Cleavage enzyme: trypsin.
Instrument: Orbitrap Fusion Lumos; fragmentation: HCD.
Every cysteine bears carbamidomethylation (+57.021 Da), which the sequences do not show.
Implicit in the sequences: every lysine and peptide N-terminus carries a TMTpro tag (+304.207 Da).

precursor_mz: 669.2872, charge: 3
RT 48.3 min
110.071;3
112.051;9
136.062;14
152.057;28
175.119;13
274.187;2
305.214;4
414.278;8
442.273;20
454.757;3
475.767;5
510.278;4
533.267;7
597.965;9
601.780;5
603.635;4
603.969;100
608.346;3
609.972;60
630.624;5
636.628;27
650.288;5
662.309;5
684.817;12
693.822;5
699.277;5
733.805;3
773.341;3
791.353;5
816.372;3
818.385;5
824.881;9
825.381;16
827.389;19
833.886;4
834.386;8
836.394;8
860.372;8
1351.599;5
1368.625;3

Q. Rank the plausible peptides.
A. {"HPS[Phospho]WRS[Phospho]EETQER": "99%"}

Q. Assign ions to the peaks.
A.
- 110.071: imm. H
- 175.119: y1
- 305.214: tag ion
- 414.278: a1
- 442.273: b1
- 475.767: b5-H3PO4^2
- 533.267: y4
- 601.780: y9-H3PO4^2
- 608.346: b3-H3PO4
- 636.628: precursor-H3PO4^3
- 662.309: y5
- 733.805: y11-H3PO4^2
- 773.341: y6-H2O
- 791.353: y6
- 860.372: y7-H3PO4

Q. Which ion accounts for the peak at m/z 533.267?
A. The peak at m/z 533.267 is y4: the last 4 residues (TQER), charge 1+.

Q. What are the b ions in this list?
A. b1.